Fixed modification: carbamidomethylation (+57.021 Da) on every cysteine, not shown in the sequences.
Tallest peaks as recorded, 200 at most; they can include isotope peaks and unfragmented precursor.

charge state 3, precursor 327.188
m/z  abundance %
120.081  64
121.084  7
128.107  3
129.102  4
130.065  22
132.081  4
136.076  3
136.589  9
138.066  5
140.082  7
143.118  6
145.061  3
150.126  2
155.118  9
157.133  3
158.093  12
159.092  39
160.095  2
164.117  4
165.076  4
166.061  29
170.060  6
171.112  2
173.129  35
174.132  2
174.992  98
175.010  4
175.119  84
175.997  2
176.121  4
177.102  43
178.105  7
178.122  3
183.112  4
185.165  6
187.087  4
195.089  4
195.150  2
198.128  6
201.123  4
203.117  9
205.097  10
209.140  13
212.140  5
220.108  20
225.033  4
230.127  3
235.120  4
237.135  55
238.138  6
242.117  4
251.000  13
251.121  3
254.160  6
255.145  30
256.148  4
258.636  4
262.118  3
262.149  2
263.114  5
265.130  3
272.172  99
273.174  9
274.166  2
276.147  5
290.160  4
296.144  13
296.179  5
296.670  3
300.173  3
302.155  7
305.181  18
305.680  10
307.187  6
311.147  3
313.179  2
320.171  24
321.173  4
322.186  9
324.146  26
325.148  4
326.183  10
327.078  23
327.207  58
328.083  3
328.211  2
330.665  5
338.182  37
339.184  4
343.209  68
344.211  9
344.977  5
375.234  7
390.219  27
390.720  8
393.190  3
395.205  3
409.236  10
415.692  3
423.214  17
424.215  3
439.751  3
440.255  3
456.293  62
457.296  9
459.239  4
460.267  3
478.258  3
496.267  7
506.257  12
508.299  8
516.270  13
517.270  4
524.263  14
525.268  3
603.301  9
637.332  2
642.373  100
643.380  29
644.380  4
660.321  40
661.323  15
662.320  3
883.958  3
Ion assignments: y1 175.119, y2 272.172, y2^2+ 136.589, y3 343.209, y4 456.293, y5 642.373, y6^2+ 390.219, y7^2+ 439.751, b2 201.123, b3 338.182, b4 524.263, y1-NH3 158.093, y2-H2O 254.160, y2-NH3 255.145, y5-NH3^2+ 313.179, b2-H2O 183.112, b3-H2O 320.171, a2 173.129, a4 496.267, internal VH-CO 209.140, internal VH 237.135, internal WI 300.173, internal HW 324.146, internal VHW 423.214, Imm-W 159.092, Imm-W isotope 160.095, a2 isotope 174.132, y1 isotope 176.121, internal VH isotope 238.138, y2-NH3 isotope 256.148, y2 isotope 273.174, b3-H2O isotope 321.173, internal HW isotope 325.148, b3 isotope 339.184, y3 isotope 344.211, y6^2+ isotope 390.720, internal VHW isotope 424.215, y7^2+ isotope 440.255, y4 isotope 457.296, b4 isotope 525.268, y5 isotope 643.380, y5 2nd isotope 644.380
ID: TVHWIAPR, secure
Mods: none
Calculated monoisotopic mass: 978.5399 Da
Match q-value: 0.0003
Protein's organism: Homo sapiens
Neutral mass: 978.542 Da

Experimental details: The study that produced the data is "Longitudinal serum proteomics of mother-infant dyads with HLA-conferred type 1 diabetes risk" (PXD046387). Source organism: Homo sapiens. Recorded for this sample: material: serum; clinical group: HLA-conferred type 1 diabetes risk; time: time of delivery. Digestion protease: trypsin. Mass spectrometer: Q Exactive HF. Fragmentation method: HCD.